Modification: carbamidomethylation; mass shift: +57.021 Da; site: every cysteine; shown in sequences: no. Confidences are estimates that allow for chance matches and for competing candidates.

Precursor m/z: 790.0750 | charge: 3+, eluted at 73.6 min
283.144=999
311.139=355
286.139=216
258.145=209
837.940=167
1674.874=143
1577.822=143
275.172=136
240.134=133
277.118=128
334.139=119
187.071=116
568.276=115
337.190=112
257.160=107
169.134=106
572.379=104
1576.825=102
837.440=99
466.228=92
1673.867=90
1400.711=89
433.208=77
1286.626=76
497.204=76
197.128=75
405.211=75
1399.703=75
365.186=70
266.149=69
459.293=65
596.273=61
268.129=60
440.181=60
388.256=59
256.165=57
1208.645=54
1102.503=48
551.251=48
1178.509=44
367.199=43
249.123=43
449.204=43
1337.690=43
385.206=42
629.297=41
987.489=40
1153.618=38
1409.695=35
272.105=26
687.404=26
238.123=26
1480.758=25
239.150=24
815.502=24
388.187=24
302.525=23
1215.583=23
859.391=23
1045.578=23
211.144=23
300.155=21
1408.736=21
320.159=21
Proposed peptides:
1. YFEGVVPPAAEYTEKDLAIQK, probability 99%
PTMs: none
Calculated monoisotopic mass: 2367.1998 Da
Explained intensity: 83%
Cleavages seen: 16 of 20
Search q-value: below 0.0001
Source protein: Methionine--tRNA ligase (metG, A0AAJ5V8S7)
Residues: 375-395
Observed mass: 2367.203 Da
Stretches of unproven order: Y1-F2, P8-A9, T13-E14, Q20-K21
Assignments:
283.144=999 <a2+>
311.139=355 <b2+>
286.139=216 <EGV internal>
258.145=209 <y2-NH3+>
837.940=167 <y15++ iso1>
1674.874=143 <y15+ iso1>
1577.822=143 <y14+ iso1>
275.172=136 <y2+>
240.134=133 <PAA internal>
277.118=128 <FE internal>
334.139=119 <FEG internal>
187.071=116 <EG internal>
568.276=115 <a5+>
337.190=112 <PPAA internal>
257.160=107 <y2-H2O+>
169.134=106 <VP-CO internal>
572.379=104 <y5+>
1576.825=102 <y14+>
837.440=99 <y15++>
466.228=92 <PPAAE internal>
1673.867=90 <y15+>
1400.711=89 <none>
433.208=77 <FEGV internal>
1286.626=76 <none>
497.204=76 <b4+>
197.128=75 <VP internal>
405.211=75 <none>
1399.703=75 <none>
365.186=70 <none>
266.149=69 <PPA internal>
459.293=65 <y4+>
596.273=61 <b5+>
268.129=60 <EGV-H2O internal>
440.181=60 <b3+>
388.256=59 <y3+>
256.165=57 <GVV internal>
1208.645=54 <y10+>
1102.503=48 <none>
551.251=48 <none>
1178.509=44 <none>
367.199=43 <none>
249.123=43 <FE-CO internal>
449.204=43 <none>
1337.690=43 <y11+>
385.206=42 <EGVV internal>
629.297=41 <PPAAEY internal>
987.489=40 <none>
1153.618=38 <none>
1409.695=35 <none>
272.105=26 <none>
687.404=26 <y6+>
238.123=26 <none>
1480.758=25 <none>
239.150=24 <none>
815.502=24 <y7+>
388.187=24 <none>
302.525=23 <none>
1215.583=23 <none>
859.391=23 <none>
1045.578=23 <y9+>
211.144=23 <none>
300.155=21 <DLA internal>
1408.736=21 <y12+>
320.159=21 <none>

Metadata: Origin (species): Microbacterium sp. Conditions of this sample: strain: HG3. Proteolysis: trypsin. Note that the instrument was Q Exactive HF.